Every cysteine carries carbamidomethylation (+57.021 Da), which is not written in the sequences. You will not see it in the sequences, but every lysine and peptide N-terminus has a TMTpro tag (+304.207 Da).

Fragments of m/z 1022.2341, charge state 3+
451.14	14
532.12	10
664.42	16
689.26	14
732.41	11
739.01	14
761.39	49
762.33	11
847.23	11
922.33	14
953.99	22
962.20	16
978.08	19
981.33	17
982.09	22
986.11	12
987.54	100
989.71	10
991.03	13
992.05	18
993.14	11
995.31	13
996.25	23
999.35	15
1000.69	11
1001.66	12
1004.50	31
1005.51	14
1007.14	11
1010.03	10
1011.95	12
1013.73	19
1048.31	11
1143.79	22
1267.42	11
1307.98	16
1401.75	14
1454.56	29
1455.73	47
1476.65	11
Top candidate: NLTVTETQDAVFTVELTHPNVK
Certainty: highly likely
Next best: none
Calculated monoisotopic mass: 3063.6738 Da | Error: +2.2 ppm | Taxon: Homo sapiens | Measured neutral mass: 3063.680 Da
What each peak is: y1 451.14 | b2 532.12 | y3 664.42 | b4 732.41 | b11^2 739.01 | y4 761.39 | y4 iso1 762.33 | b6 962.20 | y6-18 981.33 | y6 999.35 | y15^2 1001.66 | y20^2 1267.42 | b21^2 1307.98 | b11 1476.65

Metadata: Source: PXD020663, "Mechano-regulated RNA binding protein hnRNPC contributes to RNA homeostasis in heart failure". Taxon: Homo sapiens. Digestion protease: trypsin. Mass spectrometer: Orbitrap Fusion Lumos. Fragmentation method: CID. MS2 resolution: low (0.5 m/z tolerance).